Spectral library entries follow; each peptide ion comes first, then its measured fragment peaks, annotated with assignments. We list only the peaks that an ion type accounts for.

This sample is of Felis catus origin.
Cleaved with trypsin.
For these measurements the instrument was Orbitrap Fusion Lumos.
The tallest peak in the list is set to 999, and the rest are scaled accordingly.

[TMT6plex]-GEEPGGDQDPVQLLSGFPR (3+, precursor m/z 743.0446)
1114.482 999 b(9)
545.276 874 b(3)
230.170 825 cleaved tag
1113.636 697 y(10)
917.518 553 y(8)
120.080 530 imm F
789.460 467 y(7)
871.395 437 b(7)
563.292 379 y(5)
676.375 353 y(6)
325.186 334 internal PVQ
272.171 281 y(2)
255.144 262 y(2)-NH3
101.071 261 imm Q
570.213 232 internal PGGDQD
517.280 225 a(3)
416.233 218 b(2)
102.055 194 imm E
756.371 178 b(6)
476.261 178 y(4)
327.129 168 internal PGGD
341.144 167 internal QDP
175.119 151 y(1)
1228.671 138 y(11)
900.490 136 y(8)-NH3
438.271 136 internal PVQL
999.455 135 b(8)
699.350 130 b(5)
Match probability: 99%

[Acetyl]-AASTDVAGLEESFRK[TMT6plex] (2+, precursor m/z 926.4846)
682.888 999 y(10)++
1265.699 812 y(9)
1194.663 792 y(8)
230.169 667 cleaved tag
376.275 393 y(1)
355.160 318 b(4)-H2O
185.091 315 b(2)
254.113 297 b(3)-H2O
834.442 291 y(13)++
633.354 266 y(9)++
869.960 264 y(14)++
470.187 259 b(5)-H2O
1364.770 253 y(10)
272.123 251 b(3)
1479.791 245 y(11)
597.836 241 y(8)++
488.197 234 b(5)
917.476 222 parent-H2O++
1024.557 207 y(6)
1177.636 199 y(8)-NH3
375.150 188 internal ASTD
587.263 186 b(6)
895.517 178 y(5)
766.476 170 y(4)
1248.666 167 y(9)-NH3
1137.639 154 y(7)
304.114 146 internal STD
1007.530 142 y(6)-NH3
790.926 118 y(12)++
1580.834 115 y(12)
286.102 104 internal STD-H2O
749.448 94 y(4)-NH3
740.400 81 y(11)++
658.298 78 b(7)
244.129 77 a(3)
878.488 66 y(5)-NH3
120.080 63 imm F
159.076 62 internal AS
Match probability: 99%

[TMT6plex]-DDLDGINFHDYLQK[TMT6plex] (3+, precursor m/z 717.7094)
230.169 999 cleaved tag
376.275 896 y(1)
686.321 862 b(10)++
972.481 683 b(7)
895.508 646 y(5)
110.071 563 imm H
745.355 507 b(5)
504.333 480 y(2)
1119.547 466 b(8)
780.478 463 y(4)
688.332 392 b(4)
617.416 351 y(3)
120.080 348 imm F
858.439 323 b(6)
1032.563 257 y(6)
830.441 247 a(6)
136.075 239 imm Y
460.223 199 b(2)
516.785 181 y(6)++
767.852 162 b(11)++
487.307 119 y(2)-NH3
1091.549 118 a(8)
677.316 116 b(10)-H2O++
628.810 108 b(9)++
253.092 108 internal HD
Match probability: 99%